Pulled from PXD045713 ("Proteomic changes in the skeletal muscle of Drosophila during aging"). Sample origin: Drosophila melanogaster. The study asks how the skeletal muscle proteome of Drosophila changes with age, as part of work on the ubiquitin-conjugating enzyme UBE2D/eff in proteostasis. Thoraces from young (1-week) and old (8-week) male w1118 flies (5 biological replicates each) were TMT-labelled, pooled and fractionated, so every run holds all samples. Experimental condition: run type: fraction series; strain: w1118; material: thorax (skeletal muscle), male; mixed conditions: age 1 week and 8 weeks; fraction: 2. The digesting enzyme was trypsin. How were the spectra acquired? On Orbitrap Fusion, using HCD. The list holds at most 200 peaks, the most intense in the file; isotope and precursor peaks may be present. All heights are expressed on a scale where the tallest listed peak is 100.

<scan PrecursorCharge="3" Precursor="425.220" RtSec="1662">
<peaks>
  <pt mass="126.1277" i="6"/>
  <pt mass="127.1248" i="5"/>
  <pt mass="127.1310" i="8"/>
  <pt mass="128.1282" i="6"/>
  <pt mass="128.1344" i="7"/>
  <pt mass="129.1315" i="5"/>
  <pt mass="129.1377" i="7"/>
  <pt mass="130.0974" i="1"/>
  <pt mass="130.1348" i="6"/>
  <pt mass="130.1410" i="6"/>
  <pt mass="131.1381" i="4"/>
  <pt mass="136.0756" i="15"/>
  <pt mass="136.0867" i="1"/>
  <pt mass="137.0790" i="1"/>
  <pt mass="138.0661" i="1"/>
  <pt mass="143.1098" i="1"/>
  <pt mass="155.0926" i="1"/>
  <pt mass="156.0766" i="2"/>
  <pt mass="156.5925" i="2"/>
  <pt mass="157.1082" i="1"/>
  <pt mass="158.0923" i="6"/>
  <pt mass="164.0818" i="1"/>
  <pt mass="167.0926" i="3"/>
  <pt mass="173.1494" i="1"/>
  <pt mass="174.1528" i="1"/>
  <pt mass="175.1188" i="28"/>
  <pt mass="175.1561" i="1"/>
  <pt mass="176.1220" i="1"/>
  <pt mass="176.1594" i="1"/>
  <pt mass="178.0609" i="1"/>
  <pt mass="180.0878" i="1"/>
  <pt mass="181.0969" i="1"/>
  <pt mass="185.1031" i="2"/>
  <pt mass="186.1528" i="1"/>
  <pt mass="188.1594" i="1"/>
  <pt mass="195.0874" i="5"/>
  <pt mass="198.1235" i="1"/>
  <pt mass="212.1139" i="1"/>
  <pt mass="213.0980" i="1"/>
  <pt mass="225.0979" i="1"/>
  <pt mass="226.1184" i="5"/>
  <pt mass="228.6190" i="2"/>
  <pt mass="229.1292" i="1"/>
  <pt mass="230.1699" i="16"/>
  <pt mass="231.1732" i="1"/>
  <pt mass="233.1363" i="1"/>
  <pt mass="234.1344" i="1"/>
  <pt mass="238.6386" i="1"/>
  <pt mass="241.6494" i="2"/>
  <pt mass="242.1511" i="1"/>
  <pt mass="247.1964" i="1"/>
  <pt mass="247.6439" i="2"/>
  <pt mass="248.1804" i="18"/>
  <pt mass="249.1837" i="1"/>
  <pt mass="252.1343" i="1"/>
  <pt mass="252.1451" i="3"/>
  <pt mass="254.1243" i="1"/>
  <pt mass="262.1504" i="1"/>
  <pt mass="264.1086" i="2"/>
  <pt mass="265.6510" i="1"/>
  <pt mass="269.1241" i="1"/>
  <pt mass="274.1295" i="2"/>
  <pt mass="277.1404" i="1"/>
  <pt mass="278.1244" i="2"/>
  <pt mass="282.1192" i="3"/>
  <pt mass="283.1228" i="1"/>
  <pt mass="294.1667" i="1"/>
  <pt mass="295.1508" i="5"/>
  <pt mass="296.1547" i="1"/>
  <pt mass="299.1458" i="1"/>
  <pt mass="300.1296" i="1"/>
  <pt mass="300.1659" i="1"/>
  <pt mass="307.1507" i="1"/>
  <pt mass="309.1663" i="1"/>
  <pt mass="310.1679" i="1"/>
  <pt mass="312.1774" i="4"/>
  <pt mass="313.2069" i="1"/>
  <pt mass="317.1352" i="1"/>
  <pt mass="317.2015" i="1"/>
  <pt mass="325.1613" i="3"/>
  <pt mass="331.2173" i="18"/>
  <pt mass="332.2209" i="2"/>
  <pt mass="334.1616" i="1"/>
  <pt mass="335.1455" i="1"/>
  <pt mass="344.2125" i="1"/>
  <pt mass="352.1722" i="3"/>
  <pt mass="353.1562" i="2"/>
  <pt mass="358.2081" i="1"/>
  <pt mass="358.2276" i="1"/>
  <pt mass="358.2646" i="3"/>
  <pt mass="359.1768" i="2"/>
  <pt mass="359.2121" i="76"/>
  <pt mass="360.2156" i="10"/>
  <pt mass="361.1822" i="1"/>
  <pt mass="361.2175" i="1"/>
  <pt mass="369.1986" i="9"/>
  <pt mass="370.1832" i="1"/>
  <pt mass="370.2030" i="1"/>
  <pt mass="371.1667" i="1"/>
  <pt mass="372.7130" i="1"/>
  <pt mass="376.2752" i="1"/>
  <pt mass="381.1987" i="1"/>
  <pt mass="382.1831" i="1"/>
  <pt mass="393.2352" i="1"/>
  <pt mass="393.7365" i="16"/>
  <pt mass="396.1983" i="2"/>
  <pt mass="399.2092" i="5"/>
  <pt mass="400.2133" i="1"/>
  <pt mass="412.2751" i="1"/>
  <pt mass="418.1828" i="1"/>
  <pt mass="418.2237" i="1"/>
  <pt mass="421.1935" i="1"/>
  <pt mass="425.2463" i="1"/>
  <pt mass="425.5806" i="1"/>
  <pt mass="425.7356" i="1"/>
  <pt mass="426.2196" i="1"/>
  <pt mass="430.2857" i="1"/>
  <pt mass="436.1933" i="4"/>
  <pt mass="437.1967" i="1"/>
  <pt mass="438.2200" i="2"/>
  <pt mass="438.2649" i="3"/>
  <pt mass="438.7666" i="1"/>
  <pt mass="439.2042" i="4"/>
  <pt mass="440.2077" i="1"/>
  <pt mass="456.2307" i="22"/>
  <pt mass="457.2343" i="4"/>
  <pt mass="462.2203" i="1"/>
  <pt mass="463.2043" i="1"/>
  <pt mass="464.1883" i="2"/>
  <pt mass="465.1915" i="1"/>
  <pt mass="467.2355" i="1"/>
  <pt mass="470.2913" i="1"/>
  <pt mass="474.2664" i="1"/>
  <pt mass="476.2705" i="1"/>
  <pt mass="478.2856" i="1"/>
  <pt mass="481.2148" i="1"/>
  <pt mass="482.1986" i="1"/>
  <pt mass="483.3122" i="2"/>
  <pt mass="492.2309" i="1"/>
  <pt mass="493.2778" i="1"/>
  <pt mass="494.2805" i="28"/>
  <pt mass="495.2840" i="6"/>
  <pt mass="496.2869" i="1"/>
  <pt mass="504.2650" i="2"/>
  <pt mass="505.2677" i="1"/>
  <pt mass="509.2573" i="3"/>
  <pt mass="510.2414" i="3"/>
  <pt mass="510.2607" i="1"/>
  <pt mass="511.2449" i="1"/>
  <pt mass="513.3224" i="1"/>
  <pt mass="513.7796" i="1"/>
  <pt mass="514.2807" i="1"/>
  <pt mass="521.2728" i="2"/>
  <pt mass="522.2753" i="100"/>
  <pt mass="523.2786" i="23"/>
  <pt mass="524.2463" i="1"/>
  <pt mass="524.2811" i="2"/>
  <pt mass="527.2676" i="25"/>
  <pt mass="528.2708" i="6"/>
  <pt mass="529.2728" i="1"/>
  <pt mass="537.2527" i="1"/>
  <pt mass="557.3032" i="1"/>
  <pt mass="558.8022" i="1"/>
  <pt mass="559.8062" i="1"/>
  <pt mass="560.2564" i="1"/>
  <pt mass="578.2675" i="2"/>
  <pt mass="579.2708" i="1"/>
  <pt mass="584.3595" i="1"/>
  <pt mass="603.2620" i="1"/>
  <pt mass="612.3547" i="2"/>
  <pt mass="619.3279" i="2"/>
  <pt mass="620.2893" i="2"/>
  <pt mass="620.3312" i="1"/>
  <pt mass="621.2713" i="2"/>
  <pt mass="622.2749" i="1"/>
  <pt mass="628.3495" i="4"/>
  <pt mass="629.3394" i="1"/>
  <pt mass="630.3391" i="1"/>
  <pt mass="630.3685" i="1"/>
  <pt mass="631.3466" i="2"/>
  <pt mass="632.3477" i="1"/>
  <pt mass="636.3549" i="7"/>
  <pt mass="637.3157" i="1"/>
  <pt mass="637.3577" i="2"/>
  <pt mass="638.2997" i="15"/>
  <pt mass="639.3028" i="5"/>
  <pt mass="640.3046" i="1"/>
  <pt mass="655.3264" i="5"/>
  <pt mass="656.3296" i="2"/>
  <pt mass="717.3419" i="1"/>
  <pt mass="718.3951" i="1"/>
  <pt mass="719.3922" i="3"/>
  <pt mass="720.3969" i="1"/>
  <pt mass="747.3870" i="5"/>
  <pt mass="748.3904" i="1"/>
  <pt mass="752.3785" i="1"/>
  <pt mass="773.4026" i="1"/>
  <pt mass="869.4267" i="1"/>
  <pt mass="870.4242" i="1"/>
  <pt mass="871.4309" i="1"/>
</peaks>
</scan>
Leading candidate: (tmt)-EYPQASGHR (near certain, 99%)
Modifications: a TMT 6/10/11-plex tag on the N-terminus
Theoretical neutral mass: 1272.6414 Da
Bond coverage: 8 of 8
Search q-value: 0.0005
From protein: Carbonic anhydrase (CAH1, Q9V396)
Organism: Drosophila melanogaster
Residues the ladder does not order: none
Peak assignments:
126.1277  tag reporter
127.1248  tag reporter
127.1310  tag reporter
128.1282  tag reporter
128.1344  tag reporter
129.1315  tag reporter
129.1377  tag reporter
130.1348  tag reporter
130.1410  tag reporter
131.1381  tag reporter
136.0756  imm(Y)
137.0790  imm(Y) iso1
156.5925  y2 2+
157.1082  y1-H2O
158.0923  y1-NH3
167.0926  internal GH-CO
175.1188  y1
176.1220  y1 iso1
185.1031  y3 2+
195.0874  internal GH
198.1235  internal PQ-CO
226.1184  internal PQ
228.6190  y4 2+
230.1699  tag ion
231.1732  tag ion iso1
264.1086  internal SGH-H2O
282.1192  internal SGH
283.1228  internal SGH iso1
294.1667  y2-H2O
295.1508  y2-NH3
296.1547  y2-NH3 iso1
312.1774  y2
331.2173  a1
332.2209  a1 iso1
352.1722  y3-NH3
353.1562  internal ASGH
359.2121  b1
360.2156  b1 iso1
361.2175  b1 iso2
369.1986  y3
370.2030  y3 iso1
438.2200  y4-H2O
439.2042  y4-NH3
440.2077  y4-NH3 iso1
456.2307  y4
457.2343  y4 iso1
494.2805  a2
495.2840  a2 iso1
496.2869  a2 iso2
504.2650  b2-H2O
505.2677  b2-H2O iso1
509.2573  y5-H2O
510.2414  y5-NH3
510.2607  y5-H2O iso1
511.2449  y5-NH3 iso1
522.2753  b2
523.2786  b2 iso1
524.2811  b2 iso2
527.2676  y5
528.2708  y5 iso1
529.2728  y5 iso2
578.2675  internal PQASGH
579.2708  internal PQASGH iso1
619.3279  b3
620.3312  b3 iso1
637.3157  y6-H2O
638.2997  y6-NH3
639.3028  y6-NH3 iso1
640.3046  y6-NH3 iso2
655.3264  y6
656.3296  y6 iso1
719.3922  a4
720.3969  a4 iso1
747.3870  b4
748.3904  b4 iso1
752.3785  y7